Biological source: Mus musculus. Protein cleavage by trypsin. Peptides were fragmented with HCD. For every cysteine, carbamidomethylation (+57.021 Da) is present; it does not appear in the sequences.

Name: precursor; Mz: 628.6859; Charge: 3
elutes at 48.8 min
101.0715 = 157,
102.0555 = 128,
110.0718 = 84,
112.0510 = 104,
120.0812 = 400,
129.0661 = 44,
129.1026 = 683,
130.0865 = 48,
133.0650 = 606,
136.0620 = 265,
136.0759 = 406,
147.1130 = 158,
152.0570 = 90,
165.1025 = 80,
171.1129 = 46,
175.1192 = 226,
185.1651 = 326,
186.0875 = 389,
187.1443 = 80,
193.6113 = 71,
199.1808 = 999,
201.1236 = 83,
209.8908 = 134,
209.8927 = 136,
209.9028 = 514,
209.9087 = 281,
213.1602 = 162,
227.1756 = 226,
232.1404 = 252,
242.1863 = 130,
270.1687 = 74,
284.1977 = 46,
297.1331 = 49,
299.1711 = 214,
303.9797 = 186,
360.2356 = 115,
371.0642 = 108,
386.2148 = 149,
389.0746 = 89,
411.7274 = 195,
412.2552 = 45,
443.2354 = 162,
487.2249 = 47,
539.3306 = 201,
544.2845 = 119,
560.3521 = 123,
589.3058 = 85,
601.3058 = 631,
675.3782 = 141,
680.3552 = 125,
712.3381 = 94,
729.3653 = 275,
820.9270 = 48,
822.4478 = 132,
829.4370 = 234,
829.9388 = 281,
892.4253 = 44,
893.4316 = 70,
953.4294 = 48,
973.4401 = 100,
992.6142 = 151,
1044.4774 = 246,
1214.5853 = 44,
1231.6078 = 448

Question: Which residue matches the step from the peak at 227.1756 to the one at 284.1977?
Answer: A difference of 57.0221 is observed; it matches glycine (G), residue mass 57.0215.

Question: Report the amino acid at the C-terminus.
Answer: Arginine (R).

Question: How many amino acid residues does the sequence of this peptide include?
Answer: 18 residues long.

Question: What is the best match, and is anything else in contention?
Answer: LIGQIKPELYQGTGPGGR
P(correct): 0.99

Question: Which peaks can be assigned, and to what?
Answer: 175.1192: y1 | 232.1404: y2 | 386.2148: y4 | 193.6113: y4²⁺ | 443.2354: y5 | 544.2845: y6 | 601.3058: y7 | 729.3653: y8 | 892.4253: y9 | 1231.6078: y12 | 680.3552: y13²⁺ | 829.4370: y16²⁺ | 227.1756: b2 | 284.1977: b3 | 412.2552: b4 | 992.6142: b9 | 712.3381: y8-NH3 | 1214.5853: y12-NH3 | 820.9270: y16-NH3²⁺ | 199.1808: a2 | 299.1711: internal-IGQ | 101.0715: imm. Q | 102.0555: imm. E | 136.0759: imm. Y | 829.9388: y16²⁺ 13C

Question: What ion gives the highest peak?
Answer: The ion a2 gives the peak at m/z 199.1808; it corresponds to the first 2 residues (LI), charge 1+, minus CO.

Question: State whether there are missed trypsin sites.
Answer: No site was missed.